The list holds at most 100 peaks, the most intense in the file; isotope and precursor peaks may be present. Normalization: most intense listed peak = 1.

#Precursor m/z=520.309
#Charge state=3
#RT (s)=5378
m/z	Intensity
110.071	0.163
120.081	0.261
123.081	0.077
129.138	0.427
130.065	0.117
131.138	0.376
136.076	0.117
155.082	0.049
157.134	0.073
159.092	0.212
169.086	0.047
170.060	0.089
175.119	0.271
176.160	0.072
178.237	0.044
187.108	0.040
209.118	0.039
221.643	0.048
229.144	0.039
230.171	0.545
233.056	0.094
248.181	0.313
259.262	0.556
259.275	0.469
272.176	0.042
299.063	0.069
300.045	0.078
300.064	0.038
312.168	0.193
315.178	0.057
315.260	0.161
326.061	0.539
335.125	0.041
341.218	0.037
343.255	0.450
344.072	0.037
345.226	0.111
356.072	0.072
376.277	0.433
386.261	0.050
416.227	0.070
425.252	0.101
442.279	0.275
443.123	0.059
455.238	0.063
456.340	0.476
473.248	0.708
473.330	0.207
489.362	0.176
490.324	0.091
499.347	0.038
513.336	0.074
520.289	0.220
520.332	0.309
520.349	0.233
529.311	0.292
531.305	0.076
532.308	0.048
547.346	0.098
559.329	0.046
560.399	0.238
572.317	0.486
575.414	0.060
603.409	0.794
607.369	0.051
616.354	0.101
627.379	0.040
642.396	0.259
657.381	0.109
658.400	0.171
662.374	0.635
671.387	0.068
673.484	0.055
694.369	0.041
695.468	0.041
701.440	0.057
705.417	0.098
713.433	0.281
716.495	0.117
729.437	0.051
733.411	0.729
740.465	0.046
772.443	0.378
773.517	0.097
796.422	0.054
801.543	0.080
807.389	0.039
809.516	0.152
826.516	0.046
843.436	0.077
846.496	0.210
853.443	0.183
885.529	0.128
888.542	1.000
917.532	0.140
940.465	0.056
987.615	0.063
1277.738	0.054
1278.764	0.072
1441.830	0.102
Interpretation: (+229.16)-ILFIGDVVGSPGR, high, 99%
Mods: a TMT 6/10/11-plex tag on the N-terminus
Elemental formula: C69[13C]4H120N17[15N]O19
Calculated monoisotopic mass: 1557.9082 Da
Organism: Bacillus subtilis
Assigned peaks:
m/z 888.542: b_6
m/z 603.409: b_3
m/z 473.248: y_5
m/z 230.171: intact tag
m/z 572.317: y_6
m/z 456.340: b_2
m/z 343.255: b_1
m/z 129.138: reporter ion
m/z 131.138: reporter ion
m/z 175.119: y_1
m/z 120.081: imm(F)
m/z 312.168: y_3-NH3
m/z 315.260: a_1
m/z 716.495: b_4
m/z 773.517: b_5
m/z 843.436: y_9
m/z 416.227: y_4
m/z 671.387: y_7
m/z 455.238: y_5-H2O
m/z 987.615: b_7
m/z 575.414: a_3

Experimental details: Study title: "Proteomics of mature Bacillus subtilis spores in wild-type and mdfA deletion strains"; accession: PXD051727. The analysed material came from Bacillus subtilis PY79. Experimental condition: strain: PY79; material: mature spores; extract: high pH reversed-phase peptide fraction; fraction: 7. Digestion protease: trypsin. Instrument: Orbitrap Fusion.